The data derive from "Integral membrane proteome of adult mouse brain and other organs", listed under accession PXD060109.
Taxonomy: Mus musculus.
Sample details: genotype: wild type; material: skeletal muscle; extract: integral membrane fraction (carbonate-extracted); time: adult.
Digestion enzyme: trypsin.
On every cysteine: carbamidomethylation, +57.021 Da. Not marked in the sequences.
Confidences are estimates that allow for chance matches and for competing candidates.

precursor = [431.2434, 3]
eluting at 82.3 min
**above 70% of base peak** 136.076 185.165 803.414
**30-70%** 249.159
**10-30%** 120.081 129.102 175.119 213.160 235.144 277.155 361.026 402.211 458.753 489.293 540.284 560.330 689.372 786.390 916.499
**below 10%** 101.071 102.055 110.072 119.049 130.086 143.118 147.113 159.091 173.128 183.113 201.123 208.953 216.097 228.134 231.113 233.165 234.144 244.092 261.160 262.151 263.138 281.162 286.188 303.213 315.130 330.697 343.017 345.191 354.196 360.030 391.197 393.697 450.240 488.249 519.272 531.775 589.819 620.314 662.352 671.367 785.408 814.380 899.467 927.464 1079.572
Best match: LVYLNEAWKR
Reliability: very high, 99%
Could also be: n/a
PTMs: none | Formula: C61H94N16O15 | Theoretical neutral mass: 1290.7085 Da | Precursor error: -0.1 ppm | Explained intensity: 70% | Cleavages seen: 9 of 9 | Source protein: Vitamin K epoxide reductase complex subunit 1-like protein 1 (Vkorc1l1, Q6TEK5) | Position in protein: 160-169 | Taxon: Mus musculus
Peaks accounted for:
175.119  y1
303.213  y2
489.293  y3
560.330  y4
689.372  y5
345.191  y5^2+
402.211  y6^2+
916.499  y7
458.753  y7^2+
1079.572  y8
540.284  y8^2+
589.819  y9^2+
213.160  b2
286.188  y2-NH3
671.367  y5-H2O
393.697  y6-NH3^2+
899.467  y7-NH3
450.240  y7-NH3^2+
531.775  y8-NH3^2+
185.165  a2
216.097  int(NE-CO)
228.134  int(LN)
235.144  int(VY-CO)
244.092  int(NE)
249.159  int(YL-CO)
263.138  int(VY)
277.155  int(YL)
315.130  int(NEA)
391.197  int(YLN)
102.055  immonium E
136.076  immonium Y
159.091  immonium W